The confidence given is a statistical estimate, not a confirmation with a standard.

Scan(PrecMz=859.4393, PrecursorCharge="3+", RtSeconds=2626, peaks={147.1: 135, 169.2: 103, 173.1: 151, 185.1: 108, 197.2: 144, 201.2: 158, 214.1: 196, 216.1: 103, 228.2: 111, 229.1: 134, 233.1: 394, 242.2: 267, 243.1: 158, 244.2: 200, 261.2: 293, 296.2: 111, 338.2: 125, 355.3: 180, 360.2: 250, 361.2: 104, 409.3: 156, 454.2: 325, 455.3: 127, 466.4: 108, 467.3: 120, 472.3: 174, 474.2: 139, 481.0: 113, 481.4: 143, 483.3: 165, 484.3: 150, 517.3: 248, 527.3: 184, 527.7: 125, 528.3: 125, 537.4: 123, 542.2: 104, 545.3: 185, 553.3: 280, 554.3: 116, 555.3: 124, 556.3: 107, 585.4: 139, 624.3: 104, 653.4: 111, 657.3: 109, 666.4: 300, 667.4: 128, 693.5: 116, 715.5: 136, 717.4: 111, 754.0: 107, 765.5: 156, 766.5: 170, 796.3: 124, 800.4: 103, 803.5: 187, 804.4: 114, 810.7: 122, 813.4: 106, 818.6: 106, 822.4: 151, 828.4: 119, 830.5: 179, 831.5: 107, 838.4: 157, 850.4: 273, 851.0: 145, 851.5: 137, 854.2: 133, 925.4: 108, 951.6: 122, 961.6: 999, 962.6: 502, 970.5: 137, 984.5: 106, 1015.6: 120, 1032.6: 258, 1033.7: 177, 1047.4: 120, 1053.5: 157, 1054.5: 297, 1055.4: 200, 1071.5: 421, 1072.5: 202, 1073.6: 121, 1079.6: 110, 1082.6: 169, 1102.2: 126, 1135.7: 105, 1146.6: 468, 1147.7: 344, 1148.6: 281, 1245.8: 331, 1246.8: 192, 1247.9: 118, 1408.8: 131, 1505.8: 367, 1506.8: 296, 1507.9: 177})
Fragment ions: 147.1: y1 +K, 454.2: y3 +FC(cam), 553.3: y4 +V, 666.4: y5 +L, 765.5: y6 +V, 961.6: y8 +PV, 481.4: y8++, 1032.6: y9 +A, 1146.6: y10 +N, 1245.8: y11 +V, 1408.8: y12 +Y, 1505.8: y13 +P, 242.2: b2 +QL, 355.3: b3 +I, 555.3: b5 +EA, 715.5: b6 +C(cam), 1071.5: b9 +NNQ, 1135.7: b20++, 1015.6: y9-NH3, 338.2: b3-NH3, 467.3: b4-NH3, 537.4: b5-H2O, 925.4: b8-H2O, 1053.5: b9-H2O, 1054.5: b9-NH3, 455.3: y3 isotope, 554.3: y4 isotope, 667.4: y5 isotope, 962.6: y8 isotope, 1033.7: y9 isotope, 1055.4: b9-NH3 isotope, 1072.5: b9 isotope, 1147.7: y10 isotope, 1246.8: y11 isotope, 1506.8: y13 isotope
Interpretation: QLIEAC(cam)NNQPYVNAPVVLVFC(cam)K
Chance of being right: 0.99
Mods: carbamidomethylation on C6 and carbamidomethylation on C21
Precursor mass error: +1.3 ppm
Matched intensity: 47%
Backbone bonds with an ion: 16 of 21
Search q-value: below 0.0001
From protein: Nitroreductase (Nmar_0709, A9A4B6)
Position in protein: 104-125

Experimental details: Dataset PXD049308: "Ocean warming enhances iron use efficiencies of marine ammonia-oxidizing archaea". Sample from Nitrosopumilus maritimus SCM1. Digestion: trypsin. MS/MS acquired on Orbitrap Fusion. Expect fragment mass errors of up to 0.5 m/z.